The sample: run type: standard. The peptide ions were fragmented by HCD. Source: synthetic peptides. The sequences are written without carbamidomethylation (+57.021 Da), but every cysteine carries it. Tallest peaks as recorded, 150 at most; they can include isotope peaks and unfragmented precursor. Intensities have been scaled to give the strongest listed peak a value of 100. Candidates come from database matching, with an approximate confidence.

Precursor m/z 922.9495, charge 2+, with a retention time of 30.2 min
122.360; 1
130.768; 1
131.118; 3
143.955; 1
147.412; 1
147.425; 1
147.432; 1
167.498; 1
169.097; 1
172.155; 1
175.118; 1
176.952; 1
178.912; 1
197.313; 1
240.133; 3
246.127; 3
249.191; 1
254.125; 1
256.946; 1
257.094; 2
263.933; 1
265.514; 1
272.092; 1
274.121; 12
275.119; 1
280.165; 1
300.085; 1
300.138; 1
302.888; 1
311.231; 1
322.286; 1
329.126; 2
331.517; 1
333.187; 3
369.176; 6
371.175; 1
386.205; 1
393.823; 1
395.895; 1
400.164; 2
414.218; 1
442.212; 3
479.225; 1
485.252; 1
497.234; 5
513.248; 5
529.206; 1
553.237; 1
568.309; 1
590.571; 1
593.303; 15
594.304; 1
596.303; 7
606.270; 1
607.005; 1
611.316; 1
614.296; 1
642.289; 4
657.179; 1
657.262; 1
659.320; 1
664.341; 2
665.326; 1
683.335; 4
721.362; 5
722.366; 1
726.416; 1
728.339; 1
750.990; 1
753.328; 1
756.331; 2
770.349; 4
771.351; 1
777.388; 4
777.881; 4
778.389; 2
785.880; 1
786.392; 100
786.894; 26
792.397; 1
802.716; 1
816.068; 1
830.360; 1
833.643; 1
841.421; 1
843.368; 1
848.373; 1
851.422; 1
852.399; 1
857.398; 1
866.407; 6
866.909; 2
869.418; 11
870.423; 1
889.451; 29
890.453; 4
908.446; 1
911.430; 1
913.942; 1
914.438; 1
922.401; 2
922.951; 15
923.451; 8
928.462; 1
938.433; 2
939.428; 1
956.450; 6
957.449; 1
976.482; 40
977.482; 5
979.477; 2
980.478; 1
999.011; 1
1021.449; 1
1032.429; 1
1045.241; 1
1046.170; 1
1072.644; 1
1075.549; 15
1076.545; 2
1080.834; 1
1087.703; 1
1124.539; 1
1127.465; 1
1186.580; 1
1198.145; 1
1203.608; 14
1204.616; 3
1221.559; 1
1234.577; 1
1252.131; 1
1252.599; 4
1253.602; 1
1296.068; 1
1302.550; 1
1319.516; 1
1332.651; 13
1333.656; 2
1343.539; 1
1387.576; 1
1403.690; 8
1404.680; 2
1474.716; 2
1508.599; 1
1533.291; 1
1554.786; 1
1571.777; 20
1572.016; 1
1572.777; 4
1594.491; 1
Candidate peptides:
- LCPAAEQVSPAGAPYGTR (prob. 99%)
Calculated mass: 1843.8887 Da; Intensity explained: 87%; Measured neutral mass: 1843.884 Da
Identified fragments: 175.118 y(1), 333.187 y(3), 593.303 y(5), 664.341 y(6), 721.362 y(7), 792.397 y(8), 889.451 y(9), 976.482 y(10), 1075.549 y(11), 1203.608 y(12), 1332.651 y(13), 1403.690 y(14), 1474.716 y(15), 1571.777 y(16), 786.392 y(16)++, 866.407 y(17)++, 274.121 b(2), 371.175 b(3), 442.212 b(4), 513.248 b(5), 642.289 b(6), 770.349 b(7), 869.418 b(8), 956.450 b(9), 1124.539 b(11), 1252.599 b(13), 479.225 y(4)-NH3, 1186.580 y(12)-NH3, 777.388 y(16)-H2O++, 857.398 y(17)-H2O++, 753.328 b(7)-NH3, 938.433 b(9)-H2O, 1234.577 b(13)-H2O, 246.127 a(2), 414.218 a(4), 485.252 a(5), 614.296 a(6), 841.421 a(8), 913.942 prec-H2O++, 922.951 prec++, 169.097 internal PA, 240.133 internal PAA, 329.126 internal CPA, 369.176 internal PAAE, 400.164 internal CPAA, 497.234 internal PAAEQ, 596.303 internal PAAEQV, 594.304 y(5) M+1, 722.366 y(7) M+1, 771.351 b(7) M+1, 786.894 y(16)++ M+1, 866.909 y(17)++ M+1, 870.423 b(8) M+1, 890.453 y(9) M+1, 914.438 prec-H2O++ M+1, 923.451 prec++ M+1, 957.449 b(9) M+1, 977.482 y(10) M+1, 1076.545 y(11) M+1, 1204.616 y(12) M+1, 1253.602 b(13) M+1, 1333.656 y(13) M+1, 1572.777 y(16) M+1